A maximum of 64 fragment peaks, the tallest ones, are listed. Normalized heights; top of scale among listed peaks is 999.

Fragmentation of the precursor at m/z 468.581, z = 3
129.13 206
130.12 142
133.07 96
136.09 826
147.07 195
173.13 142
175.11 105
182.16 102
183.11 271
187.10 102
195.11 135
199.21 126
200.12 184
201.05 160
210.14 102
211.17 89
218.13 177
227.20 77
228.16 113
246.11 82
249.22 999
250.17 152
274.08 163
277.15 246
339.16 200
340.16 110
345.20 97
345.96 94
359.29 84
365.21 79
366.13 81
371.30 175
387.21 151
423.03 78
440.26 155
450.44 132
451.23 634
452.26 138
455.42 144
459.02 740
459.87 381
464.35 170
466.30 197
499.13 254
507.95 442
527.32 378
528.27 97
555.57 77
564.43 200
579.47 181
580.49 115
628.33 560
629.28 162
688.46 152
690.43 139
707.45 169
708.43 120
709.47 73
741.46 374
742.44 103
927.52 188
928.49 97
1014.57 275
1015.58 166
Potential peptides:
1. YIISGELTSGHAR (prob. 0.99)
Chemical formula: C61H98N18O20
Explained intensity: 46%
Source protein: ParB-like partition protein (Ccel_0008, B8I3R9)
Protein positions: 170-182
Taxon: Ruminiclostridium cellulolyticum
Measured neutral mass: 1402.721 Da
Fragment annotation:
  136.09 Imm-Y
  175.11 y1
  228.16 y2-H2O
  246.11 y2
  249.22 a2
  277.15 b2
  365.21 y3-H2O
  371.30 y7^2
  440.26 y4
  464.35 y9^2
  507.95 y10^2
  527.32 y5
  528.27 y5 iso1
  555.57 y11-H2O^2
  564.43 y11^2
  628.33 y6
  629.28 y6 iso1
  741.46 y7
  742.44 y7 iso1
  927.52 y9
  928.49 y9 iso1
  1014.57 y10
  1015.58 y10 iso1

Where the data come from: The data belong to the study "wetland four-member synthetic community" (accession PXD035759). Sample details: organism: Ruminiclostridium cellulolyticum + Desulfovibrio vulgaris + Methanospirillum hungatei + Methanosaeta concilii; strain: H10 + Hildenborough + JF-1 + GP6; material: cells (quad-culture cell pellet); medium: modified VM medium with 10 g/L cellulose. Protein cleavage by trypsin. Mass spectrometer LTQ Orbitrap Elite, fragmentation HCD. The fragment scans are low resolution (about ±0.5 m/z).